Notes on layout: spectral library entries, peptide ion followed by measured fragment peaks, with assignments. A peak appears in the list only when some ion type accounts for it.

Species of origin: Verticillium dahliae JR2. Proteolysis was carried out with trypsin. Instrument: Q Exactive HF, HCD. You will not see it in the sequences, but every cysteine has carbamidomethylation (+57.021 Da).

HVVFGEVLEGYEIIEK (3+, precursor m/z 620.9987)
129.103 9 y1-H2O; 130.087 3 y1-NH3; 136.076 26 Imm-Y; 147.113 13 y1; 185.165 8 internal VL-CO; 187.071 10 internal GE;
193.098 12 internal GY-CO; 209.140 24 a2; 213.161 3 internal VL; 215.139 18 internal LE-CO; 221.093 15 internal GY; 237.135 26 b2;
243.134 19 internal LE; 258.145 14 y2-H2O; 276.155 18 y2; 293.113 15 internal YE; 318.192 16 b3-H2O; 332.125 7 internal EGY-H2O;
336.203 25 b3; 350.135 26 internal EGY; 389.240 26 y3; 406.197 4 internal YEI; 463.221 14 internal LEGY; 479.177 11 internal EGYE;
483.272 9 b4; 502.323 16 y4; 540.299 13 b5; 631.364 12 y5; 641.340 15 a6; 669.336 100 b6;
740.408 17 a7; 768.405 79 b7; 794.424 10 y6; 851.453 52 y7; 881.487 11 b8; 962.485 14 y8-H2O;
980.494 37 y8; 1093.573 12 y9
Confidence in the match: very strong

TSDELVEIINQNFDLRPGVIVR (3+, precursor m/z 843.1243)
175.119 12 y1; 189.088 5 b2; 203.067 4 internal SD; 215.139 8 internal EL-CO; 217.083 2 internal DE-CO; 229.119 6 internal VE;
243.108 3 internal NQ; 243.135 8 internal EL; 245.077 16 internal DE; 286.103 15 b3-H2O; 304.114 14 b3; 314.099 2 internal SDE-H2O;
332.109 12 internal SDE; 342.202 7 internal ELV; 358.162 16 internal DEL; 405.162 4 a4; 415.146 11 b4-H2O; 433.157 23 b4;
445.192 6 internal SDEL; 455.303 29 y8++; 457.226 2 internal DELV; 518.244 8 a5; 528.230 11 b5-H2O; 546.241 16 b5;
617.315 4 a6; 627.298 4 b6-H2O; 640.417 19 y6; 643.375 2 y11++; 645.308 7 b6; 755.913 3 y13-NH3++;
764.424 26 y13++; 774.351 5 b7; 779.489 2 y7-NH3; 820.966 55 y14++; 868.998 2 y15-NH3++; 877.508 44 y15++;
887.435 2 b8; 892.573 2 y8-NH3; 909.600 27 y8; 933.515 10 y16-NH3++; 942.031 100 y16++; 983.048 4 y17-NH3++;
991.564 84 y17++; 1007.595 2 y9-NH3; 1039.583 2 y18-NH3++; 1048.104 22 y18++; 1112.622 8 y19++; 1170.143 7 y20++;
1268.708 2 y11-NH3
Confidence in the match: very strong

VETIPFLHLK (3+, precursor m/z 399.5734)
84.045 10 Imm-E-H2O; 84.081 14 Imm-K-NH3; 86.097 54 Imm-L/I; 102.055 19 Imm-E; 110.072 21 Imm-H; 120.081 38 Imm-F;
129.103 11 y1-H2O; 130.087 15 y1-NH3; 147.113 10 y1; 187.144 100 internal TI-CO; 197.128 3 internal TI-H2O; 201.124 55 a2;
203.103 5 internal ET-CO; 213.088 27 internal ET-H2O; 215.140 14 internal TI; 217.133 17 internal PF-CO; 223.156 13 internal LH-CO; 229.119 25 b2;
231.098 13 internal ET; 245.128 10 internal PF; 251.151 45 internal LH; 260.197 13 y2; 312.155 11 b3-H2O; 330.167 5 b3;
358.214 10 internal IPF; 364.233 8 internal LHL; 377.735 58 y6++; 397.255 39 y3; 425.237 5 b4-H2O; 495.271 34 internal PFLH;
510.341 19 y4; 608.354 23 internal PFLHL; 657.407 32 y5; 754.461 86 y6
Confidence in the match: very strong